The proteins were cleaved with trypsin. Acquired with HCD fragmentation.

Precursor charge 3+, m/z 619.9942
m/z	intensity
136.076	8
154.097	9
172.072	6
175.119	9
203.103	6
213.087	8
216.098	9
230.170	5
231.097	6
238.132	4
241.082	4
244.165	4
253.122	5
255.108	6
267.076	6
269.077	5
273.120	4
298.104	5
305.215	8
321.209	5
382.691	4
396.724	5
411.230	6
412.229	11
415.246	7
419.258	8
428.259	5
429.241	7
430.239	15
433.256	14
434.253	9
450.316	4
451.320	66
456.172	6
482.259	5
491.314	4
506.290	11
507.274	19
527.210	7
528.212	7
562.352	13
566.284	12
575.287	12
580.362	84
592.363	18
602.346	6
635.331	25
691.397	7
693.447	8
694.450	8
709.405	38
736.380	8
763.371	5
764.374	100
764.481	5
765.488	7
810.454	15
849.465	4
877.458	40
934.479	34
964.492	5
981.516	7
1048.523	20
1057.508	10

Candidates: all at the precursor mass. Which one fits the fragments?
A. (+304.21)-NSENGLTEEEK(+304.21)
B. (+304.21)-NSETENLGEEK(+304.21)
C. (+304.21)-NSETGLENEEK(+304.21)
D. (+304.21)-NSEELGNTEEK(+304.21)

Candidate D.

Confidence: 0.99
Fragment ions: 172.072 = internal-GN; 203.103 = internal-TE-28; 213.087 = internal-TE-18; 216.098 = internal-NT; 231.097 = internal-TE; 255.108 = internal-GNT-18; 273.120 = internal-GNT; 305.215 = tag ion; 396.724 = y4-18^2; 419.258 = b1; 451.320 = y1; 482.259 = y6-18^2; 506.290 = b2; 562.352 = y2-18; 580.362 = y2; 635.331 = b3; 691.397 = y3-18; 709.405 = y3; 736.380 = a4; 764.374 = b4; 810.454 = y4; 849.465 = a5; 877.458 = b5; 934.479 = b6; 964.492 = y6-17; 981.516 = y6; 1048.523 = b7